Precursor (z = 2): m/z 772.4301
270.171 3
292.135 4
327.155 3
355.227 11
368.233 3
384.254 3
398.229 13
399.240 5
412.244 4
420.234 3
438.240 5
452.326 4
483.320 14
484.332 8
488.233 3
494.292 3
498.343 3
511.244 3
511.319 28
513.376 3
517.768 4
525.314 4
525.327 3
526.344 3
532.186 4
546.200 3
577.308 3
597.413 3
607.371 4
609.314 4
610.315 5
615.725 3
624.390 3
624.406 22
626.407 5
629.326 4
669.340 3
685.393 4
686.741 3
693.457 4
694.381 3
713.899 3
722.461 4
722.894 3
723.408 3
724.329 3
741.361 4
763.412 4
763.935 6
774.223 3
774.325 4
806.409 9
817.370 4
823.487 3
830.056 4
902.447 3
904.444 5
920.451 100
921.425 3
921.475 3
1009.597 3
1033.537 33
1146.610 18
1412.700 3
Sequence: VGLQILPVDGNPH[+57.0215]K
Certainty: fair
Measured neutral mass: 1542.846 Da
Assigned peaks:
292.14  int PH[+57.0215]
398.23  b4
420.23  y3-H2O
438.24  y3
494.29  b5-NH3
511.32  b5
607.37  b6-NH3
609.31  y5
624.41  b6
629.33  y11-NH3²⁺
685.39  y12-H2O²⁺
694.38  y12²⁺
713.90  y13-H2O²⁺
722.89  y13²⁺
724.33  y6
763.41  parent-H2O²⁺
902.45  y8-H2O
920.45  y8
1033.54  y9
1146.61  y10

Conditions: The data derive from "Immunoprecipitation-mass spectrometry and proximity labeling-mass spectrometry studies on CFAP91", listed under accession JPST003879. Biological source: Mus musculus. Experimental condition: method: nanoLC-MS/MS, timsTOF Pro. Peptides were produced with trypsin as the protease.